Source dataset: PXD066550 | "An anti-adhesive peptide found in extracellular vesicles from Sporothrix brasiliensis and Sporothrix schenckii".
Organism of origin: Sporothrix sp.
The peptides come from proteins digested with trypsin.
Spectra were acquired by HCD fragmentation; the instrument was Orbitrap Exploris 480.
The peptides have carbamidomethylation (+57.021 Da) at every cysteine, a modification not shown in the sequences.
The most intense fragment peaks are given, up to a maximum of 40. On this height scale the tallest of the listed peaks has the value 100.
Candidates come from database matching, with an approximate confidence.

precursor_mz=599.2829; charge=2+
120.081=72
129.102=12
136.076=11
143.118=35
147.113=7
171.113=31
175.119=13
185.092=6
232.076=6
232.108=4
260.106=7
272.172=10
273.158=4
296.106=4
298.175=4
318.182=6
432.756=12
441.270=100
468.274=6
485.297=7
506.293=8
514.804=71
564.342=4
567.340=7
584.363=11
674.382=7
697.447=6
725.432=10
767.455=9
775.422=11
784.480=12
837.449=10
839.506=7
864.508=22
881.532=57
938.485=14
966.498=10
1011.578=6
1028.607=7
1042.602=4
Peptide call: ACEYSIEGLR
Reliability: 90%
Mods: only the fixed ones
Molecular formula: C50H80N14O18S
Monoisotopic mass: 1196.5496 Da
Share of listed intensity explained: 9%
Bond coverage: 4 of 9
Order not fixed by the main ion series: A1-C2, S5-L9
Annotated peaks: 175.119 y1+, 674.382 y6+, 837.449 y7+, 966.498 y8+, 232.076 b2+, 136.076 Imm-Y